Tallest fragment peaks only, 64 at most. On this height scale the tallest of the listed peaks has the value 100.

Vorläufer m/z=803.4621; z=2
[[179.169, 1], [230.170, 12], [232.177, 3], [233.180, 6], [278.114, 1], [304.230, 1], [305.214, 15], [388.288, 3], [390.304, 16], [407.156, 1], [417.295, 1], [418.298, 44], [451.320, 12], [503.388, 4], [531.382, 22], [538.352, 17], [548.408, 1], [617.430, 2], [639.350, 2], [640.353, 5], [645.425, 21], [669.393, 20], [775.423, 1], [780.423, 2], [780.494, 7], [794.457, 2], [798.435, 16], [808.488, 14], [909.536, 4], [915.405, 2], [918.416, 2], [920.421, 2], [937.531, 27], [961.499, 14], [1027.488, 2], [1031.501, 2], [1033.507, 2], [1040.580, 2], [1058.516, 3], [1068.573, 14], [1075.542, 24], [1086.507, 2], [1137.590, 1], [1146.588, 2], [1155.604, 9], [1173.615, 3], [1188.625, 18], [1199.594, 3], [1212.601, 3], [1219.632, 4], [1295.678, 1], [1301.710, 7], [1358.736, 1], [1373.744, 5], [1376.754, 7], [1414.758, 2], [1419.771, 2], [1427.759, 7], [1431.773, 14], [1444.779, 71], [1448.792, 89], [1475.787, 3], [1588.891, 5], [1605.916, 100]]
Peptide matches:
* [TMTpro]-LINYEMSK[TMTpro], 0.99
Mods: a TMTpro tag on the N-terminus and a TMTpro tag on K8
Chemical formula: C60[13C]14H122N12[15N]4O20S
Precursor mass error: +0.2 ppm
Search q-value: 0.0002
Neutral mass: 1604.910 Da
Annotated peaks:
  278.114 int. NY
  305.214 cleaved tag
  390.304 a1
  407.156 int. NYE
  418.298 b1
  451.320 y1
  503.388 a2
  531.382 b2
  538.352 y2
  617.430 a3
  645.425 b3
  669.393 y3
  780.423 y4-H2O
  780.494 a4
  794.457 parent-H2O 2+
  798.435 y4
  808.488 b4
  909.536 a5
  937.531 b5
  961.499 y5
  1040.580 a6
  1058.516 y6-NH3
  1068.573 b6
  1075.542 y6
  1137.590 b7-H2O
  1155.604 b7
  1188.625 y7
  1605.916 parent

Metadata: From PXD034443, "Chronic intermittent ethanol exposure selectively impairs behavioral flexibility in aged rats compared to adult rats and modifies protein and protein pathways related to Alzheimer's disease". This sample is of Rattus norvegicus origin. Young adult (8 weeks) and aged (70 weeks) rats received ethanol or water by gavage every other day ten times, then were tested for spatial memory and behavioral flexibility. Hippocampal proteomes and phosphoproteomes were compared between ethanol- and water-treated rats within each age group using TMTpro multiplexing, with one plex per age group fractionated into many runs. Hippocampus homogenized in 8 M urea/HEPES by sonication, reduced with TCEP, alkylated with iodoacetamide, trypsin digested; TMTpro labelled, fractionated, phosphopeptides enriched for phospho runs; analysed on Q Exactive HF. Peptides were generated by digestion with trypsin. MS/MS acquired on Q Exactive HF.